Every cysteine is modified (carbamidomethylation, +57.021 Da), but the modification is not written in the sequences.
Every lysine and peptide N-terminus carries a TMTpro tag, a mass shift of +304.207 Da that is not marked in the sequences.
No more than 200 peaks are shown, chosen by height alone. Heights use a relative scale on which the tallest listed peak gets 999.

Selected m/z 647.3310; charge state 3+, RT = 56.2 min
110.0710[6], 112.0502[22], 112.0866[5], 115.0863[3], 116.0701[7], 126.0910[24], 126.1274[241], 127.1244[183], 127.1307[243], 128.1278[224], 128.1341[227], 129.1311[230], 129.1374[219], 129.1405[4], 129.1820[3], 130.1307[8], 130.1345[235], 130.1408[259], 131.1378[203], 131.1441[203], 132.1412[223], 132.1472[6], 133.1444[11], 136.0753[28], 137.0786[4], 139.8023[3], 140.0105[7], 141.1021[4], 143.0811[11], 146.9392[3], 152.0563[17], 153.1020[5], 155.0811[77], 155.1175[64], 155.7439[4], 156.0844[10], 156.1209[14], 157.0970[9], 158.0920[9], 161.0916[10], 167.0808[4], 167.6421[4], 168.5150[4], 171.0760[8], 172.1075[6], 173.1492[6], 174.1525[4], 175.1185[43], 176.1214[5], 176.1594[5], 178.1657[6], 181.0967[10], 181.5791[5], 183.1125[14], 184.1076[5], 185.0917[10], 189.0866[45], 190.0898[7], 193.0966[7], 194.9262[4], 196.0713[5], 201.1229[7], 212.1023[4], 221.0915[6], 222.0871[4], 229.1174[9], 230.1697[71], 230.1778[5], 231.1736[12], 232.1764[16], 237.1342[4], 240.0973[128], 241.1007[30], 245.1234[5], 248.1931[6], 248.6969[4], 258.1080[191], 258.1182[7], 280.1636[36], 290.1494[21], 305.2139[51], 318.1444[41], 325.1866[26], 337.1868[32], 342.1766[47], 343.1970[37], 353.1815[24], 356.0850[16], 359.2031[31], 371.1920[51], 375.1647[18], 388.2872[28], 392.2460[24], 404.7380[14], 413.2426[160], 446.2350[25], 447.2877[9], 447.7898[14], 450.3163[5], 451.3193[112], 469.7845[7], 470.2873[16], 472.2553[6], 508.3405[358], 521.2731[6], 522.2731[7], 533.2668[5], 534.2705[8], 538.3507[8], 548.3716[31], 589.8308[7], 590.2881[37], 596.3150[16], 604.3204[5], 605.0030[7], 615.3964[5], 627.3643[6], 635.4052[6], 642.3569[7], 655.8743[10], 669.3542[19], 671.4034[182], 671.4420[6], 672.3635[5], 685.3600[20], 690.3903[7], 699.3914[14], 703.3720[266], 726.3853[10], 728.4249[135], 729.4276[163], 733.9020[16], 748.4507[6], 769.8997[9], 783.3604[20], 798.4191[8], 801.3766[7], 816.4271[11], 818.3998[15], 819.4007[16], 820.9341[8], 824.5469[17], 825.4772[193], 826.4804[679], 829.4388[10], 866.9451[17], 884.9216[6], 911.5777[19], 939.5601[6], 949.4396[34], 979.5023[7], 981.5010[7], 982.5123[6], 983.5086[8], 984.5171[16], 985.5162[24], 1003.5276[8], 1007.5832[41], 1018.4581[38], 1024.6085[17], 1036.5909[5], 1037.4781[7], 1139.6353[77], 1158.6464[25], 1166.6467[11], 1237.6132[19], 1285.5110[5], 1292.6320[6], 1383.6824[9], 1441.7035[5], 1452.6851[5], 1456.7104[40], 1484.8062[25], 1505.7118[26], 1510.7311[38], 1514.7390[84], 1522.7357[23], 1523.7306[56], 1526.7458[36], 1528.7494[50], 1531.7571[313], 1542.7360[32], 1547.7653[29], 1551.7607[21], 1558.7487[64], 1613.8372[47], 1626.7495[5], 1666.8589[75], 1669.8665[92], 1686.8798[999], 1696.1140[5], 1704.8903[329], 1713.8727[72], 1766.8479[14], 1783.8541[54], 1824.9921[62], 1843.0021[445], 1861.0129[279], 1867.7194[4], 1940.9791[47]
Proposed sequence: SKS(ph)MDLGSSPSR
Probability: 0.90
Also possible: -
Formula: C65[13C]14H137N18[15N]4O29PS; Error: -1.0 ppm; Intensity explained: 33%; Cleavages seen: 10 of 11; Protein's organism: Mus musculus; Observed mass: 1938.971 Da; Order not shown by the fragments: P10-S11
Fragment annotation:
immonium R-NH3 112.0866
tag reporter 126.1274
tag reporter 127.1244
tag reporter 127.1307
tag reporter 128.1278
tag reporter 128.1341
tag reporter 129.1311
tag reporter 129.1374
tag reporter 129.1405
tag reporter 130.1307
tag reporter 130.1345
tag reporter 130.1408
tag reporter 131.1378
tag reporter 131.1441
tag reporter 132.1412
tag reporter 132.1472
tag reporter 133.1444
y1-NH3 158.0920
y1 175.1185
y1 iso1 176.1214
y2-NH3 245.1234
cleaved tag 305.2139
y3-NH3 342.1766
y3 359.2031
b1 392.2460
y4 446.2350
b3-H3PO4^2 447.2877
y5 533.2668
y6 590.2881
y7-H2O 685.3600
y7 703.3720
y8-NH3 801.3766
y8 818.3998
b2 824.5469
y9 949.4396
y10-H3PO4 1018.4581
b4-H3PO4 1024.6085
b5-H3PO4 1139.6353
b5 1237.6132

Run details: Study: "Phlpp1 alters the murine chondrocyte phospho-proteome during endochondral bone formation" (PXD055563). The sample under study is from Mus musculus. Sample conditions: material: chondrocytes; extract: phosphopeptide enriched (Fe-NTA); fraction: 01. The peptides result from digestion with trypsin. Spectra from Orbitrap Fusion Lumos.